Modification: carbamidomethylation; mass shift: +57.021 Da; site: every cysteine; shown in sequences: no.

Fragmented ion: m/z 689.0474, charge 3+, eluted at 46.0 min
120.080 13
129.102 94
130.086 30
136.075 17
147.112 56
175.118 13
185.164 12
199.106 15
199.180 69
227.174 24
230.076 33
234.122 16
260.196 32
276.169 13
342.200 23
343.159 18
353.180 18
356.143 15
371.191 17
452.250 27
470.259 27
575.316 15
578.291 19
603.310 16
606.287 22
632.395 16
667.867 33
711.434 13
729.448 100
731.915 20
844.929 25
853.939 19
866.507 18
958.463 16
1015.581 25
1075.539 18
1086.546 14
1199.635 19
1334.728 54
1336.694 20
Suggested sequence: LLDNFKPEELHPTATVLK [99%]
Elemental formula: C95H153N23O28
Mass error: -2.5 ppm
Share of listed intensity explained: 83%
Backbone bonds with an ion: 11 of 17
Protein: Nicotinate-nucleotide pyrophosphorylase [carboxylating] (QPRT, Q15274)
Residues: 220-237
Measured neutral mass: 2064.120 Da
Residues the ladder does not order: N4-F5, P7-E9, T13-T15
Annotation: 120.080: immonium F, 129.102: y1-H2O, 130.086: y1-NH3, 147.112: y1, 199.106: internal PT, 199.180: a2, 227.174: b2, 230.076: internal DN, 260.196: y2, 276.169: internal FK, 342.200: b3, 343.159: internal LDN, 356.143: internal PEE, 371.191: internal PTAT, 470.259: internal PTATV, 575.316: a5, 603.310: b5, 606.287: internal PEELH, 632.395: y6, 667.867: y12^2+, 711.434: y7-H2O, 729.448: y7, 731.915: y13^2+, 844.929: b15-H2O^2+, 853.939: b15^2+, 866.507: y8, 1086.546: b9, 1199.635: b10, 1334.728: y12, 1336.694: b11

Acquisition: The sample was obtained from Homo sapiens. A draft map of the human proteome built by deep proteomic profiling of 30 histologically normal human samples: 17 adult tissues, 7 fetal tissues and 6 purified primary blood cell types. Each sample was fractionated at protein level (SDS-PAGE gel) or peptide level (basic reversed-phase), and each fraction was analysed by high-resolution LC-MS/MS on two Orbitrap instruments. These are HCD spectra.